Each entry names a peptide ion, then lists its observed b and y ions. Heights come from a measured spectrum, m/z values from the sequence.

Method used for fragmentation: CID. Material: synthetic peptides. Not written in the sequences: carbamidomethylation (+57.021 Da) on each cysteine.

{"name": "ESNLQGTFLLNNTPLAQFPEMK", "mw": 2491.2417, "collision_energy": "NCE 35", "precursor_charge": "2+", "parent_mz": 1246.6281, "msms": [[407.196, 0.01, "y3"], [444.209, 0.01, "b4"], [504.249, 0.43, "y4"], [572.267, 0.02, "b5"], [629.289, 0.01, "b6"], [638.324, 0.01, "y11++"], [651.317, 0.45, "y5"], [695.345, 0.03, "y12++"], [730.337, 0.06, "b7"], [751.887, 0.02, "y13++"], [779.376, 0.18, "y6"], [808.429, 0.03, "y14++"], [850.413, 0.28, "y7"], [877.405, 0.05, "b8"], [881.963, 0.01, "y15++"], [932.487, 0.02, "y16++"], [963.497, 0.03, "y8"], [990.489, 0.10, "b9"], [1025.027, 0.12, "y18++"], [1060.550, 1.00, "y9"], [1081.569, 0.07, "y19++"], [1103.573, 0.19, "b10"], [1138.591, 0.08, "y20++"], [1161.597, 0.48, "y10"], [1217.616, 0.13, "b11"], [1275.640, 0.22, "y11"], [1331.659, 0.12, "b12"], [1389.683, 0.83, "y12"], [1432.707, 0.21, "b13"], [1502.767, 0.45, "y13"], [1529.759, 0.01, "b14"], [1615.851, 0.26, "y14"], [1642.844, 0.07, "b15"], [1713.881, 0.10, "b16"], [1762.920, 0.22, "y15"], [1841.939, 0.15, "b17"], [1863.967, 0.04, "y16"], [1920.989, 0.19, "y17"], [1989.008, 0.17, "b18"]]}

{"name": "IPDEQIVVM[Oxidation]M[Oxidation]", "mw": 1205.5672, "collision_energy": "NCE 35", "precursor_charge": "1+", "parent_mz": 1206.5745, "msms": [[412.157, 0.05, "y3"], [455.214, 0.02, "b4"], [511.225, 0.06, "y4"], [583.272, 0.31, "b5"], [624.310, 0.06, "y5"], [696.356, 0.38, "b6"], [752.368, 0.04, "y6"], [795.425, 0.79, "b7"], [881.411, 0.02, "y7"], [894.493, 1.00, "b8"], [996.438, 0.03, "y8"], [1041.529, 0.61, "b9"], [1093.490, 0.09, "y9"]]}

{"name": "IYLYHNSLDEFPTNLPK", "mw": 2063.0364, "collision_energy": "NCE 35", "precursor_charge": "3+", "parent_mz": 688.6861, "msms": [[236.150, 0.01, "y4++"], [244.166, 0.04, "y2"], [277.155, 0.06, "b2"], [335.200, 0.13, "y6++"], [357.250, 0.02, "y3"], [390.239, 0.02, "b3"], [402.706, 0.01, "b6++"], [408.734, 0.07, "y7++"], [446.222, 0.02, "b7++"], [471.293, 0.02, "y4"], [473.256, 0.01, "y8++"], [502.764, 0.02, "b8++"], [530.769, 0.01, "y9++"], [553.302, 0.01, "b4"], [560.277, 0.09, "b9++"], [572.340, 0.05, "y5"], [587.311, 0.01, "y10++"], [624.798, 0.29, "b10++"], [669.393, 1.00, "y6"], [690.361, 0.01, "b5"], [746.859, 0.03, "b12++"], [756.378, 0.02, "y13++"], [797.383, 0.01, "b13++"], [804.404, 0.01, "b6"], [816.461, 0.17, "y7"], [837.910, 0.07, "y14++"], [854.404, 0.03, "b14++"], [891.436, 0.04, "b7"], [894.452, 0.39, "y15++"], [910.946, 0.24, "b15++"], [945.504, 0.06, "y8"], [959.473, 0.02, "b16++"], [975.983, 0.05, "y16++"], [1004.520, 0.07, "b8"], [1060.531, 0.09, "y9"], [1119.547, 0.06, "b9"], [1173.615, 0.01, "y10"], [1248.589, 0.09, "b10"], [1260.647, 0.01, "y11"], [1374.690, 0.01, "y12"], [1395.658, 0.06, "b11"], [1492.711, 0.01, "b12"], [1707.801, 0.01, "b14"]]}

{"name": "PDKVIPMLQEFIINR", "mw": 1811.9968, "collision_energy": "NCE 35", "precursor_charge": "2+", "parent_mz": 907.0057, "msms": [[289.162, 0.01, "y2"], [341.182, 0.06, "b3"], [391.217, 0.02, "b7++"], [402.246, 0.03, "y3"], [440.250, 0.12, "b4"], [460.253, 0.01, "y7++"], [515.330, 0.01, "y4"], [553.334, 0.28, "b5"], [576.310, 0.01, "b10++"], [582.316, 0.01, "y9++"], [630.842, 0.01, "y10++"], [650.387, 0.01, "b6"], [662.398, 0.03, "y5"], [687.384, 0.02, "y11++"], [706.386, 0.01, "b12++"], [762.928, 0.01, "b13++"], [781.428, 0.02, "b7"], [791.441, 0.04, "y6"], [800.966, 0.45, "y13++"], [819.950, 0.01, "b14++"], [858.479, 0.04, "y14++"], [894.512, 0.02, "b8"], [919.500, 0.04, "y7"], [1022.570, 0.02, "b9"], [1032.584, 0.02, "y8"], [1151.613, 0.02, "b10"], [1163.624, 0.02, "y9"], [1260.677, 1.00, "y10"], [1298.681, 0.02, "b11"], [1373.761, 0.17, "y11"], [1411.765, 0.02, "b12"], [1472.829, 0.04, "y12"], [1524.849, 0.01, "b13"], [1600.924, 0.01, "y13"], [1638.892, 0.03, "b14"], [1715.951, 0.01, "y14"]]}

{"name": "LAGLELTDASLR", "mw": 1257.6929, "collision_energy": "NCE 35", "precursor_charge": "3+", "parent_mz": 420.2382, "msms": [[175.119, 0.04, "y1"], [185.128, 0.42, "b2"], [188.121, 0.01, "y3++"], [223.640, 0.02, "y4++"], [242.150, 0.03, "b3"], [281.153, 0.11, "y5++"], [288.203, 0.05, "y2"], [331.677, 0.70, "y6++"], [355.234, 0.14, "b4"], [375.235, 0.16, "y3"], [388.219, 0.13, "y7++"], [446.272, 0.49, "y4"], [452.740, 0.04, "y8++"], [484.277, 0.41, "b5"], [509.282, 0.03, "y9++"], [537.793, 0.66, "y10++"], [561.299, 1.00, "y5"], [573.312, 0.11, "y11++"], [597.361, 0.82, "b6"], [662.347, 0.16, "y6"], [698.408, 0.18, "b7"], [775.431, 0.02, "y7"], [813.435, 0.07, "b8"], [884.472, 0.01, "b9"], [904.473, 0.01, "y8"], [971.504, 0.01, "b10"]]}

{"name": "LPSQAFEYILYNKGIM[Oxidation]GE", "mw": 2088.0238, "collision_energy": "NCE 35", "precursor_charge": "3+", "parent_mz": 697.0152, "msms": [[205.082, 0.04, "y2"], [211.144, 0.01, "b2"], [298.176, 0.01, "b3"], [352.117, 0.07, "y3"], [382.684, 0.01, "y7++"], [426.235, 0.01, "b4"], [464.216, 0.05, "y8++"], [465.201, 0.10, "y4"], [497.272, 0.01, "b5"], [520.758, 0.06, "y9++"], [522.223, 0.07, "y5"], [577.300, 0.01, "y10++"], [644.340, 0.03, "b6"], [650.318, 0.06, "y6"], [723.353, 0.03, "y12++"], [764.361, 0.15, "y7"], [773.383, 0.03, "b7"], [784.411, 0.06, "b13++"], [812.922, 0.04, "b14++"], [832.405, 0.01, "y14++"], [869.464, 0.33, "b15++"], [896.435, 0.01, "y15++"], [927.424, 0.25, "y8"], [936.446, 0.12, "b8"], [942.982, 1.00, "b16++"], [971.493, 0.09, "b17++"], [988.477, 0.01, "y17++"], [1040.508, 0.05, "y9"], [1049.530, 0.20, "b9"], [1153.592, 0.01, "y10"], [1162.614, 0.11, "b10"], [1316.656, 0.01, "y11"], [1325.678, 0.02, "b11"], [1439.721, 0.01, "b12"], [1445.698, 0.01, "y12"], [1567.816, 0.01, "b13"], [1624.837, 0.01, "b14"]]}

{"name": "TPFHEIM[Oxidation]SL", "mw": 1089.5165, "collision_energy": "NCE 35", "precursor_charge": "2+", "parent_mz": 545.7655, "msms": [[199.108, 0.02, "b2"], [219.134, 0.46, "y2"], [242.121, 0.02, "b4++"], [346.176, 0.03, "b3"], [363.184, 0.03, "b6++"], [366.169, 0.22, "y3"], [373.181, 0.03, "y6++"], [436.702, 0.32, "b7++"], [446.715, 0.02, "y7++"], [479.253, 0.06, "y4"], [480.218, 1.00, "b8++"], [483.235, 0.06, "b4"], [495.242, 0.12, "y8++"], [608.296, 0.02, "y5"], [612.278, 0.08, "b5"], [725.362, 0.39, "b6"], [745.355, 0.03, "y6"], [872.397, 0.98, "b7"], [892.423, 0.04, "y7"], [959.429, 0.15, "b8"], [989.476, 0.01, "y8"]]}